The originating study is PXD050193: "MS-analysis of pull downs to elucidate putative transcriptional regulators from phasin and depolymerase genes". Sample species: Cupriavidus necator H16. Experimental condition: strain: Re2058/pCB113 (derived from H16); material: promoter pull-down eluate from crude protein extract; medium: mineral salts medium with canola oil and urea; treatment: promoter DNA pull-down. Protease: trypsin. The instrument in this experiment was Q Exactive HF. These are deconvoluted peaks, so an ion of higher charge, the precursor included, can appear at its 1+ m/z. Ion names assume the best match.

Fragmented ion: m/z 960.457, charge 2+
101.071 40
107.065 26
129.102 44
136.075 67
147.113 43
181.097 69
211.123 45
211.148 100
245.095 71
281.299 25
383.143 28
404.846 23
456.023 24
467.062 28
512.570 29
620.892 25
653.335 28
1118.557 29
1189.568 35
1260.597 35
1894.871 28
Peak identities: y1 at 147.113, y10 at 1118.557, y11 at 1189.568, y12 at 1260.597, b2 at 245.095, y1-H2O at 129.102, b2-CH4SO at 181.097, imm. Q at 101.071, imm. Y at 136.075
Rank 1: M(ox)PSSLQAADYSAASTYLK
Certainty: 0.90
PTMs: oxidation on M1; Calculated monoisotopic mass: 1918.8982 Da; Share of listed intensity explained: 51%; Backbone bonds with an ion: 5 of 17; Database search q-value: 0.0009; Protein match: ABC transporter substrate-binding protein (H16_A3660, Q0K5K4); Residues: 301-318; Species: Cupriavidus necator